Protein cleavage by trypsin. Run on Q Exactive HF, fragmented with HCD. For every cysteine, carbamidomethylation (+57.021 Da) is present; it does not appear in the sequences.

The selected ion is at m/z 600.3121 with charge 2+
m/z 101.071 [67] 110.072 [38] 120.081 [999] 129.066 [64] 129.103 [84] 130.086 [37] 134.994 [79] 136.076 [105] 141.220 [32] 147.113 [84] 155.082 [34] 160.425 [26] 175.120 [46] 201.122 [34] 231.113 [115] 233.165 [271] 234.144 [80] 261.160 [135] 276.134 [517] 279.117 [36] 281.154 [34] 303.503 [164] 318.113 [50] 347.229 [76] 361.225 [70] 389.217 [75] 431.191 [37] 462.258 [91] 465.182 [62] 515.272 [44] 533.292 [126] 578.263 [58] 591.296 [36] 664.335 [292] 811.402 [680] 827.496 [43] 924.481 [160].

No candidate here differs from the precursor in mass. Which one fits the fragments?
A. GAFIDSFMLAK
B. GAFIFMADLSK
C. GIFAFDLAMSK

B fits best. Matched fragment ions of the b and y series: 6 for A, 11 for B and 5 for C.

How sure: almost certain, 99%
Peak labels:
  147.113 y1
  234.144 y2
  347.229 y3
  462.258 y4
  533.292 y5
  664.335 y6
  811.402 y7
  924.481 y8
  129.066 b2
  276.134 b3
  389.217 b4
  129.103 y1-H2O
  130.086 y1-NH3
  101.071 a2
  361.225 a4
  591.296 precursor-H2O^2
  201.122 internal-LS
  233.165 internal-FI-CO
  261.160 internal-FI
  279.117 internal-FM
  318.113 internal-MAD
  465.182 internal-FMAD
  120.081 imm(F)